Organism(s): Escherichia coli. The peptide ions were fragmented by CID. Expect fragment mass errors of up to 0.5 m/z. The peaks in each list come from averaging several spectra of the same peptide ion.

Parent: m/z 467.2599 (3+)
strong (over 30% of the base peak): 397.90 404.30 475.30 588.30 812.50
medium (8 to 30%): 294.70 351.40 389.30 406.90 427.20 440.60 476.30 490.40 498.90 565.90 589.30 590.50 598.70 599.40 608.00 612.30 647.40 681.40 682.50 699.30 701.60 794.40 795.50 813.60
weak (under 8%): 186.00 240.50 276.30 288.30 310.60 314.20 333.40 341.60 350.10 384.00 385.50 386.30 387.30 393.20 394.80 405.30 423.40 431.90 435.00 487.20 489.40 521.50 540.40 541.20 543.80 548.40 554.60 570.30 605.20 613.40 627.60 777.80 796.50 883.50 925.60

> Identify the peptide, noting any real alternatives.
GQQLNASIIAQTR - 99%

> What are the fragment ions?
{"y2": 276.30, "y5++": 294.70, "b3": 314.20, "y6++": 351.40, "y7++": 394.80, "b8-H2O++": 397.90, "y3": 404.30, "y3 isotope": 405.30, "b8++": 406.90, "b4": 427.20, "y4": 475.30, "y4 isotope": 476.30, "b10++": 498.90, "y10++": 543.80, "y5": 588.30, "y5 isotope": 589.30, "y11++": 608.00, "b6": 612.30, "b7-H2O": 681.40, "b7-H2O isotope": 682.50, "b7": 699.30, "y6": 701.60, "b8-H2O": 794.40, "b8": 812.50, "b8 isotope": 813.60, "b9": 925.60}

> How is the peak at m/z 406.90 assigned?
It is b8++ at m/z 406.90: the first 8 residues (GQQLNASI), charge 2+.